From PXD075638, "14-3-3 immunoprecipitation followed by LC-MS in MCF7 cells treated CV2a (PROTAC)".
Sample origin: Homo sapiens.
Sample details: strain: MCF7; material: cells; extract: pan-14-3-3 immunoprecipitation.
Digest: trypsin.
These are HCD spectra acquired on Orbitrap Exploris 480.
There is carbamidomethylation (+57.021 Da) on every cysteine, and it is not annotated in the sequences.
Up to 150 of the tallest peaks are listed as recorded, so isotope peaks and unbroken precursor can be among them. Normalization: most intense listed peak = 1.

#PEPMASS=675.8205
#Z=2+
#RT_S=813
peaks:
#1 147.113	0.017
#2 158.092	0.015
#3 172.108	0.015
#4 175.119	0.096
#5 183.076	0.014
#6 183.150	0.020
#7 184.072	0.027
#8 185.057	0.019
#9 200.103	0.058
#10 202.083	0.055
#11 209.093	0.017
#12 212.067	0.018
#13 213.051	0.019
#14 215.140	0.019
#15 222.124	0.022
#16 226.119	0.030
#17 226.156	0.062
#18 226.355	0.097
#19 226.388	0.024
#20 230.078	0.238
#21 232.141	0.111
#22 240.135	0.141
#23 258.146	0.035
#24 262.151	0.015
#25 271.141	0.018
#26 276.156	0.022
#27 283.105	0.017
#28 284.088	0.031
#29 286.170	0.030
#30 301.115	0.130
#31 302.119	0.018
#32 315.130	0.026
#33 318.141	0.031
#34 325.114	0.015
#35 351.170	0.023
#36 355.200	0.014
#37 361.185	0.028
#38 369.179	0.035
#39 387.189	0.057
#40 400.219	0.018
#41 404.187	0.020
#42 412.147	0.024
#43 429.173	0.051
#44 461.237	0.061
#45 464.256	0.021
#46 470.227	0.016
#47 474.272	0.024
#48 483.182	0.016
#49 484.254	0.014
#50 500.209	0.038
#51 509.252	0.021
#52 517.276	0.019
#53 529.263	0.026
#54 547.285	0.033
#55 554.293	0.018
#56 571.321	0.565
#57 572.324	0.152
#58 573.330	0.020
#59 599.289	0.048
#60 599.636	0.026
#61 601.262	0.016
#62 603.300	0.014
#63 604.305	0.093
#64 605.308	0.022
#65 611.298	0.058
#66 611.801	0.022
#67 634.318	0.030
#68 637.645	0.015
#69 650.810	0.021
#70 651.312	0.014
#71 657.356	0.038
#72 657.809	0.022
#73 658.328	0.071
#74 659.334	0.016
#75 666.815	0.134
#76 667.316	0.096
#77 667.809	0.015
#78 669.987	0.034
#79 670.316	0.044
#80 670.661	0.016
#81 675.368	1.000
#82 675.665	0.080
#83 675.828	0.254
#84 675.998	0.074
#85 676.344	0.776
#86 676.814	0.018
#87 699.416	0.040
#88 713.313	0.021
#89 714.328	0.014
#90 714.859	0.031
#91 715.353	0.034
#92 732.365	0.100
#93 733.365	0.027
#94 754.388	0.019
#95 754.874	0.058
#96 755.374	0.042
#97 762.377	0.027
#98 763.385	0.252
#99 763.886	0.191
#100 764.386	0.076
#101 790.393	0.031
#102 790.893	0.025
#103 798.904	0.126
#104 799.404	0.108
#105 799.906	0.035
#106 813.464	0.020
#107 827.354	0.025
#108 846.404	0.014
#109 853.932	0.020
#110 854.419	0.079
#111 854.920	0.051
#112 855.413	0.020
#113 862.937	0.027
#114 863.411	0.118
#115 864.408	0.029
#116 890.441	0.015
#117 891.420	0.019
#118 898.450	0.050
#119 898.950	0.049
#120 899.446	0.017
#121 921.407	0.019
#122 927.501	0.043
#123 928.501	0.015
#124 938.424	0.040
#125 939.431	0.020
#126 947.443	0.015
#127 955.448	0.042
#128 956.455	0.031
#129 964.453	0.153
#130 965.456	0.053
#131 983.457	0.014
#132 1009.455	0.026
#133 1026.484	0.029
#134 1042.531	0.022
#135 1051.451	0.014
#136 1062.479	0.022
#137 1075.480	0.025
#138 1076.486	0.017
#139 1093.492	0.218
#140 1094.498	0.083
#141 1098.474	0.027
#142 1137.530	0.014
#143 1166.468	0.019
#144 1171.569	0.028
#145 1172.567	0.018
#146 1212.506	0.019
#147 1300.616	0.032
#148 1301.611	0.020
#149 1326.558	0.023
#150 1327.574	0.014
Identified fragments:
m/z 175.119: y1
m/z 404.187: y3
m/z 517.276: y4
m/z 604.305: y5
m/z 732.365: y6
m/z 863.411: y7
m/z 964.453: y8
m/z 1093.492: y9
m/z 611.298: y10(2+)
m/z 258.146: b2
m/z 387.189: b3
m/z 947.443: b8
m/z 158.092: y1-NH3
m/z 1075.480: y9-H2O
m/z 240.135: b2-H2O
m/z 369.179: b3-H2O
m/z 470.227: b4-H2O
m/z 601.262: b5-H2O
m/z 666.815: precursor-H2O(2+)
m/z 605.308: y5 isotope
m/z 611.801: y10(2+) isotope
m/z 667.316: precursor-H2O(2+) isotope
m/z 733.365: y6 isotope
m/z 864.408: y7 isotope
m/z 965.456: y8 isotope
m/z 1076.486: y9-H2O isotope
m/z 1094.498: y9 isotope
Peptide candidates:
* EKETMQSLNDR: secure
Molecular formula: C53H91N17O22S
Calculated monoisotopic mass: 1349.6245 Da
Precursor mass error: +1.4 ppm
Explained intensity: 19%
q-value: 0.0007
Precursor neutral mass: 1349.626 Da
Order not fixed by the main ion series: N9-D10